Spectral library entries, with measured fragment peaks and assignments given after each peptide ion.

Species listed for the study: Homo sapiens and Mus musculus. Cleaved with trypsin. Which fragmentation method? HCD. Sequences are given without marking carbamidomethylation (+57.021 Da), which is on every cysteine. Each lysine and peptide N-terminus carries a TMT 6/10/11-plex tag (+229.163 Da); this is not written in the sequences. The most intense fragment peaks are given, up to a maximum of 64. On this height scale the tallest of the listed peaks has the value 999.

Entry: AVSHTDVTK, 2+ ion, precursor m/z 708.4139
110.071;67(Imm-H)  173.149;114  175.118;95  175.156;94  178.303;46  186.153;74
188.159;102  218.393;49  230.170;999(cleaved tag)  247.197;55  248.180;93  273.212;142(a1+)
301.207;333(b1+)  305.407;35  337.973;38  372.282;92(a2+)  376.274;231(y1+)  400.274;190(b2+)
416.241;38  427.285;45  440.257;38  445.293;47  455.275;40  459.310;37(a3+)
473.326;241  477.320;150(y2+)  487.308;106(b3+)  566.258;36  576.391;100(y3+)  586.330;109
596.368;37(a4+)  597.372;40  606.352;42(b4-H2O+)  624.369;81(b4+)  625.363;48  643.391;44
645.383;274  677.368;117  677.865;153  691.409;59(y4+)  692.405;94  700.413;91
773.456;72  784.434;67  792.466;73(y5+)  793.469;131  831.499;91  840.440;75(b6+)
841.443;132  927.509;55  940.505;52  945.532;70  1016.558;49(y7+)  1017.557;77
1042.535;48  1046.016;45  1116.609;51  1187.670;53  1198.622;59  1242.672;85
1258.699;148  1259.692;238  1262.689;122  1263.731;52
Probability: 99%

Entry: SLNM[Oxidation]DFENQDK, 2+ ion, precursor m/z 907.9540
121.831;27  173.148;99  176.159;62  178.304;79  188.158;63  230.144;66
230.169;999(cleaved tag)  248.181;53  289.206;96(a1+)  317.201;317(b1+)  340.060;47  344.255;46
376.274;598(y1+)  402.289;150(a2+)  430.284;205(b2+)  491.298;107(y2+)  516.333;147(a3+)  544.327;253(b3+)
619.360;65(y3+)  681.604;53  688.380;88  733.407;138(y4+)  742.390;318(b5-CH4SO+)  840.446;82
844.412;66  862.448;64(y5+)  875.950;752(p-CH4SO++)  889.465;66(b6-CH4SO+)  899.430;53(p-NH3++)  1009.508;155(y6+)
1018.499;81(b7-CH4SO+)  1124.553;67(y7+)  1132.552;64  1207.551;52  1250.584;65  1321.615;93(y9-CH4SO+)
1375.612;97  1376.649;61  1545.672;55  1578.791;57  1592.768;82  1593.768;147
1595.779;90  1596.749;68
Probability: 99%

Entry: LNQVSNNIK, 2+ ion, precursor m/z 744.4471
173.149;47  175.118;68  175.156;38  176.159;55  186.152;34  188.159;77
230.170;999(cleaved tag)  243.108;36  289.207;58  315.259;151(a1+)  317.202;130  343.254;151(b1+)
344.212;51  358.229;44  376.275;414(y1+)  402.291;52  430.287;112  443.281;45
457.297;153(b2+)  474.323;39  475.342;104  489.360;57(y2+)  530.350;47  557.361;70(a3+)
558.349;138  585.355;152(b3+)  603.400;45(y3+)  604.391;79  644.350;64  656.428;42(a4+)
657.430;44  672.388;86  675.422;73  684.422;73(b4+)  699.421;40  713.375;48
715.428;32  718.444;33  735.938;53(p-NH3++)  736.433;181  746.460;64  772.457;34
804.475;82(y5+)  805.480;105  814.463;74  817.494;41  846.472;47  885.499;77(b6+)
903.539;32(y6+)  904.543;43  931.542;40  999.536;37(b7+)  1000.544;93  1014.545;76
1113.621;69  1146.648;52  1147.585;52  1259.714;54  1313.732;36  1314.727;69
1317.737;41  1330.749;103  1331.745;237  1335.734;45
Probability: 90%